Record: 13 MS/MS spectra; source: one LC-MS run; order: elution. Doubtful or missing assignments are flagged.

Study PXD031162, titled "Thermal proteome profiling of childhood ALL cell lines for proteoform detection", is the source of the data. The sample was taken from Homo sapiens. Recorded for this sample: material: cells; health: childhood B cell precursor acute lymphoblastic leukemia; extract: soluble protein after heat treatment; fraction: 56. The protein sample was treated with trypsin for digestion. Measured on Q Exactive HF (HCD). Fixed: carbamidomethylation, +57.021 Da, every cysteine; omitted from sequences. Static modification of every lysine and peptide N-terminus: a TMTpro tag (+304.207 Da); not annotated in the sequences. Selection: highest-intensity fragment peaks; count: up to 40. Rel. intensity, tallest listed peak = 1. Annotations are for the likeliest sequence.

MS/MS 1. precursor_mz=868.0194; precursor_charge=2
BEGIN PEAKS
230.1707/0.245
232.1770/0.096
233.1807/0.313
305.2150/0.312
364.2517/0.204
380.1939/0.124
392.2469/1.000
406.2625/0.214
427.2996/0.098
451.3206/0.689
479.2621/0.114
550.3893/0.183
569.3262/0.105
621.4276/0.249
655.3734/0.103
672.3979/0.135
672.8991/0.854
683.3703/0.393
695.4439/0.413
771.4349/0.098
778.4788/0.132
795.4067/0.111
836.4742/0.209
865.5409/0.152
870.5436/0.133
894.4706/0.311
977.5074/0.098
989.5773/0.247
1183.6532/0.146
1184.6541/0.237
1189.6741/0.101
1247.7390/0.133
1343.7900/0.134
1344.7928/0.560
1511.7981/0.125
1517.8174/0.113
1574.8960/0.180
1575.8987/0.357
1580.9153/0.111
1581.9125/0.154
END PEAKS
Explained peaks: 451.3206: y1 | 550.3893: y2 | 621.4276: y3 | 865.5409: y5 | 1343.7900: y10 | 672.3979: y10 2+ | 392.2469: b1 | 771.4349: b5 | 364.2517: a1 | 380.1939: internal-PPGQ | 479.2621: internal-PPGQV | 305.2150: tag ion
Proposed sequence: SPPGQVTE[+14.0157]AVK, fairly confident, 90%
PTMs: methylation on E8; Molecular formula: C65[13C]14H133N15[15N]4O23

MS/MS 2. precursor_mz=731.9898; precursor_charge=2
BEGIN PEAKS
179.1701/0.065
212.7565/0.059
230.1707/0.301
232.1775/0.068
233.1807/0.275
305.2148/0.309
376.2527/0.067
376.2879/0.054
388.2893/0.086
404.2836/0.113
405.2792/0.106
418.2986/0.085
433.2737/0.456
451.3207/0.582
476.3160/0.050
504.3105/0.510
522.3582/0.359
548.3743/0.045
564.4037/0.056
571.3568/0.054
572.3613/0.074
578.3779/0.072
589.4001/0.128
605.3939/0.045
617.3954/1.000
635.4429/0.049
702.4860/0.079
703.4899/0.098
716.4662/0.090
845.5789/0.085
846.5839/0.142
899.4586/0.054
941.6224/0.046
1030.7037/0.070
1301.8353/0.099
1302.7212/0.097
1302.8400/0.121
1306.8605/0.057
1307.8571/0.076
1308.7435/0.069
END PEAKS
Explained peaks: 451.3207: y1 | 522.3582: y2 | 635.4429: y3 | 845.5789: y5 | 433.2737: b1 | 504.3105: b2 | 617.3954: b3 | 405.2792: a1 | 476.3160: a2 | 589.4001: a3 | 305.2148: tag ion | 846.5839: y5 isotope
Proposed sequence: QALIPIAK picked at isotope +1, confident, 99%
PTMs: only the fixed ones; Molecular formula: C56[13C]14H122N12[15N]4O16

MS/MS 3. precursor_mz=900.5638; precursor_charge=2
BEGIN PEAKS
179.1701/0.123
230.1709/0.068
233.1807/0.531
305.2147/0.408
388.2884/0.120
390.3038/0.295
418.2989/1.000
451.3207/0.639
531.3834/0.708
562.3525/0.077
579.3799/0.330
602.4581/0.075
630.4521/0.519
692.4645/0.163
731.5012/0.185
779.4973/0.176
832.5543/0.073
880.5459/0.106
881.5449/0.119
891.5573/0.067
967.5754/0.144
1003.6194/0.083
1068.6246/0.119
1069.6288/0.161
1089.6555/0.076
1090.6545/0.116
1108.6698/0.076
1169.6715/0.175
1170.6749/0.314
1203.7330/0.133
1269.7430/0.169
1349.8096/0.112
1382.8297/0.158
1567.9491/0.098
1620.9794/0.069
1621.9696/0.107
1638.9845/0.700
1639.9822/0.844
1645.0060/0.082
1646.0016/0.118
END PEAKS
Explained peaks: 451.3207: y1 | 579.3799: y2 | 692.4645: y3 | 779.4973: y4 | 880.5459: y5 | 967.5754: y6 | 1068.6246: y7 | 1169.6715: y8 | 418.2989: b1 | 531.3834: b2 | 630.4521: b3 | 731.5012: b4 | 832.5543: b5 | 562.3525: y2-NH3 | 1089.6555: b8-H2O | 390.3038: a1 | 602.4581: a3 | 891.5573: parent-NH3 2+ | 305.2147: tag ion | 881.5449: y5 isotope | 1069.6288: y7 isotope | 1090.6545: b8-H2O isotope | 1170.6749: y8 isotope
Proposed sequence: LLVTTSTSLQK picked at isotope +1, confident, 99%
PTMs: only the fixed ones; Molecular formula: C68[13C]14H145N15[15N]4O24

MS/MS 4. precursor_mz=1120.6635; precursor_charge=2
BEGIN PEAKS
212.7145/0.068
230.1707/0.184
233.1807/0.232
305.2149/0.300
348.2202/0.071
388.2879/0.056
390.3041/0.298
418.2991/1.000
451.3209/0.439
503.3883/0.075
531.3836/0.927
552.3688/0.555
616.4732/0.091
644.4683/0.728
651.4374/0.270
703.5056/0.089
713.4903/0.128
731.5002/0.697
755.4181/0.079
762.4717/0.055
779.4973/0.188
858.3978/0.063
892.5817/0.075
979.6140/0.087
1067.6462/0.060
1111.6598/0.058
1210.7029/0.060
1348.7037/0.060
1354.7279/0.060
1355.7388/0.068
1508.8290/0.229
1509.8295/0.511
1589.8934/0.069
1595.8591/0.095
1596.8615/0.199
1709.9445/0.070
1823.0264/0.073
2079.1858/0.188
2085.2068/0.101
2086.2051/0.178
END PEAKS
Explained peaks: 451.3209: y1 | 552.3688: y2 | 651.4374: y3 | 779.4973: y4 | 892.5817: y5 | 979.6140: y6 | 1210.7029: y9 | 1508.8290: y13 | 1595.8591: y14 | 418.2991: b1 | 531.3836: b2 | 644.4683: b3 | 731.5002: b4 | 762.4717: y4-NH3 | 713.4903: b4-H2O | 390.3041: a1 | 503.3883: a2 | 616.4732: a3 | 703.5056: a4 | 1111.6598: parent-NH3 2+ | 305.2149: tag ion | 1509.8295: y13 isotope | 1596.8615: y14 isotope
Proposed sequence: LLLSPGGSGSSSLQVTK picked at isotope +1, confident, 99%
PTMs: only the fixed ones; Molecular formula: C86[13C]14H173N21[15N]4O31

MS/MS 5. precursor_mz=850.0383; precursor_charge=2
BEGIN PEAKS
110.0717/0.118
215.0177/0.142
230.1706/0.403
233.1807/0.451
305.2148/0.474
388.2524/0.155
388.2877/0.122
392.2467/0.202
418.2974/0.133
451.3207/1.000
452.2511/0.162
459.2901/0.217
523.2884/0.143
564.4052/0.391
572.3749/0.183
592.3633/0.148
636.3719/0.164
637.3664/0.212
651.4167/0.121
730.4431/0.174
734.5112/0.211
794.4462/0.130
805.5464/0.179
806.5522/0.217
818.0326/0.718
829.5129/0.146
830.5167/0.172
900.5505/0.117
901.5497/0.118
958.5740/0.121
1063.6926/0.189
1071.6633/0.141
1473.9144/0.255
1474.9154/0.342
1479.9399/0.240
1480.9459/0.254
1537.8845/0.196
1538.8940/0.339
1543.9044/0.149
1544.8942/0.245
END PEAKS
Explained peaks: 451.3207: y1 | 564.4052: y2 | 734.5112: y4 | 805.5464: y5 | 452.2511: b1 | 523.2884: b2 | 636.3719: b3 | 794.4462: b5 | 459.2901: b2-CH4SO | 572.3749: b3-CH4SO | 730.4431: b5-CH4SO | 829.5129: b6-CH4SO | 900.5505: b7-CH4SO | 305.2148: tag ion | 806.5522: y5 isotope | 830.5167: b6-CH4SO isotope | 901.5497: b7-CH4SO isotope
Proposed sequence: M[+15.9949]AISAVAGILK picked at isotope +1, fairly confident, 90%
PTMs: oxidation on M1; Molecular formula: C64[13C]14H138N14[15N]4O20S

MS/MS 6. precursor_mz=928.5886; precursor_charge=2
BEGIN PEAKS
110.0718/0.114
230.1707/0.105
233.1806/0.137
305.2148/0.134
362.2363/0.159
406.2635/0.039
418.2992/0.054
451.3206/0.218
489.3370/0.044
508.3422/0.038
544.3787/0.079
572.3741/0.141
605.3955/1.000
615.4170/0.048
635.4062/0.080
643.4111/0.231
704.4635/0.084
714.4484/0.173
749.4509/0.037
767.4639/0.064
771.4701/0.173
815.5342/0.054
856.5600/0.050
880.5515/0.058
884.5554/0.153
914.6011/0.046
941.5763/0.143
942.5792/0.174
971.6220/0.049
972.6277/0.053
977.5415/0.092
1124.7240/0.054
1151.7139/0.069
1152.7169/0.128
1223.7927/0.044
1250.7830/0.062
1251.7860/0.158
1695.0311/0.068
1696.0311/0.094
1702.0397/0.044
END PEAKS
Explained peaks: 451.3206: y1 | 508.3422: y2 | 605.3955: y3 | 704.4635: y4 | 914.6011: y6 | 971.6220: y7 | 362.2363: b1 | 572.3741: b3 | 643.4111: b4 | 714.4484: b5 | 771.4701: b6 | 884.5554: b7 | 941.5763: b8 | 1151.7139: b10 | 1250.7830: b11 | 544.3787: a3 | 615.4170: a4 | 856.5600: a7 | 305.2148: tag ion | 942.5792: b8 isotope | 972.6277: y7 isotope | 1152.7169: b10 isotope | 1251.7860: b11 isotope
Proposed sequence: GPLAAGLGPLVPGK picked at isotope +1, confident, 99%
PTMs: only the fixed ones; Molecular formula: C74[13C]14H149N17[15N]4O21

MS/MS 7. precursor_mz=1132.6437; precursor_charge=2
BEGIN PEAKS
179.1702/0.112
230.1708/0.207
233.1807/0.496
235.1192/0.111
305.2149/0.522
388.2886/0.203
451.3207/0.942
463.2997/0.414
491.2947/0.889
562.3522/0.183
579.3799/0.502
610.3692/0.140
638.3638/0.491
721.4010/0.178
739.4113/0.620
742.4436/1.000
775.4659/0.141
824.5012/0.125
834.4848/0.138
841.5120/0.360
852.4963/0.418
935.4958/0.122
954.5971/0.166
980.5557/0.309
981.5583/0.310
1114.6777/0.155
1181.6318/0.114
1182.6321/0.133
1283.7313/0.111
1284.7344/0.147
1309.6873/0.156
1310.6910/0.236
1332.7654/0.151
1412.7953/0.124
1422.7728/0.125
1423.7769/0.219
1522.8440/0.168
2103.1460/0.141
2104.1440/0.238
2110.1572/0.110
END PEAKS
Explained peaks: 451.3207: y1 | 579.3799: y2 | 742.4436: y3 | 841.5120: y4 | 954.5971: y5 | 1283.7313: y8 | 491.2947: b1 | 638.3638: b2 | 739.4113: b3 | 852.4963: b4 | 980.5557: b5 | 1181.6318: b7 | 1309.6873: b8 | 1422.7728: b9 | 562.3522: y2-NH3 | 721.4010: b3-H2O | 834.4848: b4-H2O | 463.2997: a1 | 610.3692: a2 | 824.5012: a4 | 305.2149: tag ion | 981.5583: b5 isotope | 1182.6321: b7 isotope | 1284.7344: y8 isotope | 1310.6910: b8 isotope | 1423.7769: b9 isotope
Proposed sequence: WFTIQSNQLVYQK picked at isotope +1, confident, 99%
PTMs: only the fixed ones; Molecular formula: C94[13C]14H165N21[15N]4O27

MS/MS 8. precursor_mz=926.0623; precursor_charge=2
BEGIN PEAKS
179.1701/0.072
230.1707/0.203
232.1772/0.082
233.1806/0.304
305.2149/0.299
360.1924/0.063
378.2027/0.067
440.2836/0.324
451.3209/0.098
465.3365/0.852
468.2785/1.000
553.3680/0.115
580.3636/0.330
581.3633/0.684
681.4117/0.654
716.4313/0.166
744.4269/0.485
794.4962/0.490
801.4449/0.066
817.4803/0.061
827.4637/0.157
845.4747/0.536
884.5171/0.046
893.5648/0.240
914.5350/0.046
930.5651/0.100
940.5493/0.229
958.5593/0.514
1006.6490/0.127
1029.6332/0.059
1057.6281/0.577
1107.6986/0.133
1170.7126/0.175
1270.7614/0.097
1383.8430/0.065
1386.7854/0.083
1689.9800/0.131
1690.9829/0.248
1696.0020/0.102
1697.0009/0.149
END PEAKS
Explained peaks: no ion series assigned
Proposed sequence: no reliable match

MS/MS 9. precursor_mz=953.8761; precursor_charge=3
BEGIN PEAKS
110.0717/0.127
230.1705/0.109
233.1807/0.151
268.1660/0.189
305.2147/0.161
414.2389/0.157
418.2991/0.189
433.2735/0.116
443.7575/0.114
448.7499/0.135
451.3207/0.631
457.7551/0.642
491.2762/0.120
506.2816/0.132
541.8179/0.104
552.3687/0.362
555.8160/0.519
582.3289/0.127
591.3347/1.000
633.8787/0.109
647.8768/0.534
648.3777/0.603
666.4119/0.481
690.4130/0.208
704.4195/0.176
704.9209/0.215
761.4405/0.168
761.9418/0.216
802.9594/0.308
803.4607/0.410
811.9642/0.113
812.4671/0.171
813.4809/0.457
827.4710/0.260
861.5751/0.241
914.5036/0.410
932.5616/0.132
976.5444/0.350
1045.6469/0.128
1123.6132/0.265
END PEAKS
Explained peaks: 451.3207: y1 | 552.3687: y2 | 666.4119: y3 | 813.4809: y4 | 976.5444: y5 | 1123.6132: y6 | 433.2735: b1 | 690.4130: b4 | 827.4710: b5 | 414.2389: b5 2+ | 914.5036: b6 | 457.7551: b6 2+ | 506.2816: b7 2+ | 555.8160: b8 2+ | 591.3347: b9 2+ | 647.8768: b10 2+ | 704.4195: b11 2+ | 761.4405: b12 2+ | 811.9642: b13 2+ | 448.7499: b6-H2O 2+ | 582.3289: b9-H2O 2+ | 802.9594: b13-H2O 2+ | 268.1660: internal-PVA | 110.0717: imm H | 305.2147: tag ion | 648.3777: b10 2+ isotope | 704.9209: b11 2+ isotope | 761.9418: b12 2+ isotope | 803.4607: b13-H2O 2+ isotope | 812.4671: b13 2+ isotope
Proposed sequence: QLGSHSPVALLNTLFYFNTK picked at isotope +1, confident, 99%
PTMs: only the fixed ones; Molecular formula: C121[13C]14H210N28[15N]4O35

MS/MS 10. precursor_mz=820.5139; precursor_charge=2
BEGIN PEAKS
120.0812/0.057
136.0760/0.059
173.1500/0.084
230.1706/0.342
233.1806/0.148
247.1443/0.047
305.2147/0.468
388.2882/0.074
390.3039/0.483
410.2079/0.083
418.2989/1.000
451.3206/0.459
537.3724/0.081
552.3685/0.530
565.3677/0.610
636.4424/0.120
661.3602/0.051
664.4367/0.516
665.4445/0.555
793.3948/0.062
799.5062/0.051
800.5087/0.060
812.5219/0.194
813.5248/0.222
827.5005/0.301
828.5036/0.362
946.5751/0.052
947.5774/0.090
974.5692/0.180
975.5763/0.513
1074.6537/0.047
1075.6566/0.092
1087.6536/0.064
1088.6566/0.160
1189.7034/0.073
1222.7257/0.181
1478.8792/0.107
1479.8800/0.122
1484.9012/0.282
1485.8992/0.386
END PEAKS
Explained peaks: 451.3206: y1 | 552.3685: y2 | 812.5219: y4 | 975.5763: y5 | 1074.6537: y6 | 418.2989: b1 | 565.3677: b2 | 664.4367: b3 | 827.5005: b4 | 974.5692: b5 | 1087.6536: b6 | 390.3039: a1 | 537.3724: a2 | 636.4424: a3 | 799.5062: a4 | 946.5751: a5 | 247.1443: internal-FV | 410.2079: internal-FVY | 120.0812: imm F | 136.0760: imm Y | 305.2147: tag ion | 665.4445: b3 isotope | 800.5087: a4 isotope | 813.5248: y4 isotope | 828.5036: b4 isotope | 947.5774: a5 isotope | 1075.6566: y6 isotope | 1088.6566: b6 isotope
Proposed sequence: IFVYFITK picked at isotope +1, confident, 99%
PTMs: only the fixed ones; Molecular formula: C70[13C]14H129N11[15N]4O17

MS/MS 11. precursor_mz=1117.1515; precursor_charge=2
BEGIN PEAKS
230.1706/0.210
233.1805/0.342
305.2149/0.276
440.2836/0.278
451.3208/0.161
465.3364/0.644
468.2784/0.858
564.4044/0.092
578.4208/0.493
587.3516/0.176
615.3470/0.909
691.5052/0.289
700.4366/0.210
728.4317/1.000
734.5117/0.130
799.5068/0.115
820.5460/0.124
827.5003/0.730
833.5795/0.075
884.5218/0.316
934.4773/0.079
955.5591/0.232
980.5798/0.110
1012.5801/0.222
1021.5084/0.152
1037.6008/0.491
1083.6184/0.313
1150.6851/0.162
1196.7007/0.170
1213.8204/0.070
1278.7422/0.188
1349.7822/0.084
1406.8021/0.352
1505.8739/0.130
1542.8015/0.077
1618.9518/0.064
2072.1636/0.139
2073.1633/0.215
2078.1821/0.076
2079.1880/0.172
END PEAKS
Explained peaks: no ion series assigned
Proposed sequence: not identified

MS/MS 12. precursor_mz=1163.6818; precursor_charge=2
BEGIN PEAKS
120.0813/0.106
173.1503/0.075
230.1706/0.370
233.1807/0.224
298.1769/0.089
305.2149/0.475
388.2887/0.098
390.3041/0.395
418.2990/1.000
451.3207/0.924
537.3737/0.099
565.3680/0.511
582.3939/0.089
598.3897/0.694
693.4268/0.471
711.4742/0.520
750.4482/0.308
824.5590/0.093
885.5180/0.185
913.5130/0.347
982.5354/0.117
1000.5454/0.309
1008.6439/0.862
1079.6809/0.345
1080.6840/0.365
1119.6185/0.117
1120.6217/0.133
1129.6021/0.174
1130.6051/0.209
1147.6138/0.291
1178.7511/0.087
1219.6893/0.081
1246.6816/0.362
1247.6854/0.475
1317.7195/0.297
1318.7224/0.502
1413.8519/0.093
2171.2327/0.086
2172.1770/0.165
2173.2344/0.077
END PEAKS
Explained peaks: 451.3207: y1 | 598.3897: y2 | 711.4742: y3 | 824.5590: y4 | 1008.6439: y6 | 1079.6809: y7 | 1178.7511: y8 | 418.2990: b1 | 565.3680: b2 | 693.4268: b3 | 750.4482: b4 | 913.5130: b5 | 1000.5454: b6 | 1147.6138: b7 | 1246.6816: b8 | 1317.7195: b9 | 982.5354: b6-H2O | 1129.6021: b7-H2O | 390.3041: a1 | 537.3737: a2 | 885.5180: a5 | 1119.6185: a7 | 298.1769: internal-PSI | 120.0813: imm F | 305.2149: tag ion | 1080.6840: y7 isotope | 1120.6217: a7 isotope | 1130.6051: b7-H2O isotope | 1247.6854: b8 isotope | 1318.7224: b9 isotope
Proposed sequence: LFQGYSFVAPSILFK picked at isotope +1, confident, 99%
PTMs: only the fixed ones; Molecular formula: C102[13C]14H175N19[15N]4O26

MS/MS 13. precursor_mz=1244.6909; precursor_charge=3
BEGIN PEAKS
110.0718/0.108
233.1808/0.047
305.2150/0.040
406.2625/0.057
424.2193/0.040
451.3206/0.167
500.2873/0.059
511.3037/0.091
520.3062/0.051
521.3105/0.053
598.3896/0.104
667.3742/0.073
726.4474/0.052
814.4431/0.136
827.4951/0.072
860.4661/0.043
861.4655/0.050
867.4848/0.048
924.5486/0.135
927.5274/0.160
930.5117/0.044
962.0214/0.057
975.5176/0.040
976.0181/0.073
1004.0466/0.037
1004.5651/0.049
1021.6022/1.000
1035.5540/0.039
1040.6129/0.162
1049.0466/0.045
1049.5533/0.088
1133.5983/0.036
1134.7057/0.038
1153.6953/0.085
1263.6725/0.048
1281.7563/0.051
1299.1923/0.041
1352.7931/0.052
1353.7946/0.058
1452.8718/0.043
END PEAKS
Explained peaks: 451.3206: y1 | 598.3896: y2 | 726.4474: y3 | 827.4951: y4 | 924.5486: y5 | 1021.6022: y6 | 511.3037: y6 2+ | 406.2625: b1 | 520.3062: b2 | 667.3742: b3 | 814.4431: b4 | 927.5274: b5 | 1040.6129: b6 | 1153.6953: b7 | 1281.7563: b8 | 1352.7931: b9 | 975.5176: b14 2+ | 1049.0466: b15 2+ | 424.2193: internal-PPTQ | 500.2873: internal-PAFLA | 521.3105: internal-FFLL | 110.0718: imm H | 305.2150: tag ion | 976.0181: b14 2+ isotope | 1049.5533: b15 2+ isotope | 1353.7946: b9 isotope
Proposed sequence: TNFFLLLQAVNSHCFPAFLAIPPTQFK picked at isotope +2, fairly confident, 85% or TNFFLLLQAVN[+0.9840]SHCFPAFLAIPPTQFK picked at isotope +1, doubtful, 15%
The extra dalton could be deamidation or an isotope peak.
PTMs: only the fixed ones; Molecular formula: C166[13C]14H271N37[15N]4O42S